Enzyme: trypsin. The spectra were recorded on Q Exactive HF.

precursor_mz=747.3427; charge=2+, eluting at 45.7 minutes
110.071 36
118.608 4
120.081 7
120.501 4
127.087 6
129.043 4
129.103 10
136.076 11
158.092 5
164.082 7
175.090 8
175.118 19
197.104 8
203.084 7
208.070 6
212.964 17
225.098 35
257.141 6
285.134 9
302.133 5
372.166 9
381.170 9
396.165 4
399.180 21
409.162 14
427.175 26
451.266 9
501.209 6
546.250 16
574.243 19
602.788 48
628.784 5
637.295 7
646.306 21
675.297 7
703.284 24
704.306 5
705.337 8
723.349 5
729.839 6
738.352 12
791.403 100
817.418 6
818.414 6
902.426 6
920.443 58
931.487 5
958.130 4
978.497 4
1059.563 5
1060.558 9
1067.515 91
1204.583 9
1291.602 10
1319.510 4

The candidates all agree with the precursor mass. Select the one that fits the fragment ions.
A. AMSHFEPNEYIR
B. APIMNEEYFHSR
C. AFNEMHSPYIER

A, sequence AMSHFEPNEYIR. A count of matched b and y ions gives 12 for A, 1 for B and 2 for C.

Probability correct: 99%
Ions assigned: immonium H (110.071) | immonium F (120.081) | immonium Y (136.076) | y1-NH3 (158.092) | a2 (175.090) | y1 (175.118) | internal SH-CO (197.104) | b2 (203.084) | internal SH (225.098) | internal HF-CO (257.141) | internal HF (285.134) | internal SHF (372.166) | a4 (399.180) | b4-H2O (409.162) | b4 (427.175) | y3 (451.266) | internal SHFE (501.209) | a5 (546.250) | b5 (574.243) | y9^2+ (602.788) | y10-H2O^2+ (637.295) | y10^2+ (646.306) | b6 (703.284) | y6 (791.403) | y7 (920.443) | y8 (1067.515) | y10 (1291.602)